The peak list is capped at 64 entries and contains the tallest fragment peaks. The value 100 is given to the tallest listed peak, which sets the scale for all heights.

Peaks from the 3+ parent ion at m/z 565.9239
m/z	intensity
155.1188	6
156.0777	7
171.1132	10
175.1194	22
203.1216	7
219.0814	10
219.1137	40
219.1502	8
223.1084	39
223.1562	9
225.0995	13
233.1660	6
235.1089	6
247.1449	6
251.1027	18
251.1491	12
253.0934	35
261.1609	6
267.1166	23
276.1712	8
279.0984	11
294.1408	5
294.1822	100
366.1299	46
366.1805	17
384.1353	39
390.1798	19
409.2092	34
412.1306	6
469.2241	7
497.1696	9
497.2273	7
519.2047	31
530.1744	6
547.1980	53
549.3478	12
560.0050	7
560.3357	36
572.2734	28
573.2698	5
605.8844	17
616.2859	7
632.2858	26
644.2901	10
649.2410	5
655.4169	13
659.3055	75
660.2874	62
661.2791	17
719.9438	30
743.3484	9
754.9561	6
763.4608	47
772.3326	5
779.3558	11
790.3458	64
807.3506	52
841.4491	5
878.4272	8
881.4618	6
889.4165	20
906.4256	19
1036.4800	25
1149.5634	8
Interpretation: YMDHIFVMSYDFK - very strong
Chemical formula: C80H110N16O21S2 | Theoretical neutral mass: 1694.7473 Da | Mass error: +1.5 ppm | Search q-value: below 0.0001 | Residues the ladder does not order: Y1-H4, F12-K13
Identified fragments: 219.08 MS internal | 219.15 FV-28 internal | 223.11 SY-28 internal | 223.16 HI-28 internal | 225.10 DH-28 internal | 233.17 IF-28 internal | 247.14 FV internal | 251.10 SY internal | 251.15 HI internal | 253.09 DH internal | 261.16 IF internal | 267.12 a2 | 276.17 y2-18 | 279.10 YD internal | 294.18 y2 | 366.13 SYD internal | 366.18 DHI internal | 384.14 MDH internal | 409.21 y3 | 497.17 MSYD internal | 519.20 a4 | 547.20 b4 | 572.27 y4 | 632.29 a5 | 659.31 y5 | 660.29 b5 | 772.33 y6-18 | 779.36 a6 | 790.35 y6 | 807.35 b6 | 878.43 a7 | 889.42 y7 | 906.43 b7 | 1036.48 y8 | 1149.56 y9

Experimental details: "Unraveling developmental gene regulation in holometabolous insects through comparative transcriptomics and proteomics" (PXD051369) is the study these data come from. This one is from Bombyx mori. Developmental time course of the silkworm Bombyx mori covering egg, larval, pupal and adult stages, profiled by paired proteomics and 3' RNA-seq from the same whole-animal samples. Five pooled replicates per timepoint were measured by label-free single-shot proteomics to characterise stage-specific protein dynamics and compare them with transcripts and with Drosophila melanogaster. Sample details: material: whole animal; time: pupa, day 3 post-pupation; stage: pupa. Protein cleavage by trypsin. Recorded with HCD fragmentation (instrument: Orbitrap Exploris 480).